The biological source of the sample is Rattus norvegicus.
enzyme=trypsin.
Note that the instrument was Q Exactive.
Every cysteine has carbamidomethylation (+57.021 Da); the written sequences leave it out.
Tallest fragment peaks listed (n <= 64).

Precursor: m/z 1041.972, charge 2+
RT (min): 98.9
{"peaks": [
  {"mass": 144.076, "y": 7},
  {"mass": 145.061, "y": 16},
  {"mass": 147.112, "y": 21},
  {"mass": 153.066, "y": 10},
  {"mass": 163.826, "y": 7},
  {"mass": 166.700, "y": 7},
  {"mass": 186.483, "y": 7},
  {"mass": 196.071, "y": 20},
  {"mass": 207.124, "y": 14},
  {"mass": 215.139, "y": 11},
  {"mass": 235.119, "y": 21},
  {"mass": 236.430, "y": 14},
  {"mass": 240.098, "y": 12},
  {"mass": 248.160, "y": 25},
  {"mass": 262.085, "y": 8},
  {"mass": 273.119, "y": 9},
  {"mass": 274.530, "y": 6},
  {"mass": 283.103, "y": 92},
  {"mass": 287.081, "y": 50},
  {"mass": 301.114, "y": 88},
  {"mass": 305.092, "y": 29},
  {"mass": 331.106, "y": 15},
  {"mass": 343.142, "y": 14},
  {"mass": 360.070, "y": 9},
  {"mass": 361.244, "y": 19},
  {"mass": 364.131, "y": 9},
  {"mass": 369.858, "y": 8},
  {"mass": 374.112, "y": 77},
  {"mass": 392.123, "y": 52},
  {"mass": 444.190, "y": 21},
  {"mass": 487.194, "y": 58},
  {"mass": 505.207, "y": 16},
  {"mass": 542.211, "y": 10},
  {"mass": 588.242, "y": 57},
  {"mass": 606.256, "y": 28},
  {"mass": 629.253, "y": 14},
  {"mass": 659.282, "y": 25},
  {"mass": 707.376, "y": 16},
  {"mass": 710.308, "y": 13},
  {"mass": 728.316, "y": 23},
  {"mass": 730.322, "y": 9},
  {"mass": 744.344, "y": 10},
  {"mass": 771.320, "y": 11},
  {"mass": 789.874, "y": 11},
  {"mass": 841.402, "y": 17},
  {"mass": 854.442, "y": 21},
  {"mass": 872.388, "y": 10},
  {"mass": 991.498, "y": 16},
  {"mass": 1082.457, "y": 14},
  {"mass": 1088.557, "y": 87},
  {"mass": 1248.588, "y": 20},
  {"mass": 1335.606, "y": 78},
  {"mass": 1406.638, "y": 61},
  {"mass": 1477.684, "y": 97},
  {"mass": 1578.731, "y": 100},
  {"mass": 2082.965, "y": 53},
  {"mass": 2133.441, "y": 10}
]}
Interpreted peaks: y1 +K = 147.112; y2 +T = 248.160; y3 +L = 361.244; y6 +CSV = 707.376; y7 +F = 854.442; y8 +H = 991.498; y9 +P = 1088.557; y10 +C = 1248.588; y11 +S = 1335.606; y12 +A = 1406.638; y13 +A = 1477.684; y14 +T = 1578.731; y14^2+ = 789.874; b1 +[+43.0058]-T = 145.061; b2 +C = 305.092; b3 +S = 392.123; b4 +L = 505.207; b5 +T = 606.256; b2-H2O = 287.081; b3-H2O = 374.112; b4-H2O = 487.194; b5-H2O = 588.242; b6-H2O = 659.282; b7-H2O = 730.322; a3 = 364.131; internal PH-CO = 207.124; internal LT = 215.139; internal PH = 235.119; internal PHFCS = 629.253; internal PHFCSV = 728.316
Top hit: [+43.0058]-TCSLTAASCPHFCSVLTK
P(correct): 90%
Modified residues: carbamylation on the N-terminus; Theoretical neutral mass: 2081.9333 Da; Explained intensity: 68%; Bond coverage: 15 of 17; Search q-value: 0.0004; From protein: Ribonuclease inhibitor (Rnh1, P29315); Protein positions: 317-334; Neutral mass: 2081.929 Da; Residues whose order the peaks leave open: C13-V15